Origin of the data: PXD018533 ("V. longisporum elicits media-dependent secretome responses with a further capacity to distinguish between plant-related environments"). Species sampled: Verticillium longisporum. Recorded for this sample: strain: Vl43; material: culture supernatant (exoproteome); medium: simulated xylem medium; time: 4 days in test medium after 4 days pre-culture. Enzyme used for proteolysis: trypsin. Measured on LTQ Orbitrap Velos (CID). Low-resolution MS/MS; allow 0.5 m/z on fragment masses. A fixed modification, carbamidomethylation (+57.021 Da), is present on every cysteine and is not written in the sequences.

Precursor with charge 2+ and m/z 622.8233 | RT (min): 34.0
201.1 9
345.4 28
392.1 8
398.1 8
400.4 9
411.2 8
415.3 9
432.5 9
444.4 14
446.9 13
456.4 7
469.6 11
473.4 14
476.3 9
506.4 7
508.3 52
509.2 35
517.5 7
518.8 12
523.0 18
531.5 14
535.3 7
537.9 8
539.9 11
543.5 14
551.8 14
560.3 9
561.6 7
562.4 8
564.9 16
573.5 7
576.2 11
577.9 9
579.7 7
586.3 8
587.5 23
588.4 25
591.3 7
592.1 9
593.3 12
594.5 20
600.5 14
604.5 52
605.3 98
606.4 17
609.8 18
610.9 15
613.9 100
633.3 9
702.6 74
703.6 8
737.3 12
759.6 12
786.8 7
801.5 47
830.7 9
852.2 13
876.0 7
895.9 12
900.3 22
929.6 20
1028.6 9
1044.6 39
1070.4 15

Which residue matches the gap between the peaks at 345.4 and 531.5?
The residue matching the gap of 186.1 is tryptophan (W), residue mass 186.1.

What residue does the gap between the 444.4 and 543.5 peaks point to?
Delta = 99.1; match: valine (V) (residue mass 99.1).

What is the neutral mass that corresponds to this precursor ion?
It is 1243.632 Da, since (m/z − 1.00728) × 2 gives that value.

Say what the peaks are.
ion	m/z
y3	345.4
y4	531.5
y5	588.4
y6	702.6
y7	801.5
y8	929.6
y9	1044.6
y9^2+	523.0
y10^2+	573.5
b2	201.1
b4	444.4
b5	543.5
b8	900.3
b10	1070.4
parent-H2O^2+	613.9
y6 isotope	703.6

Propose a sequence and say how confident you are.
  VTDQVNGWGLR (secure)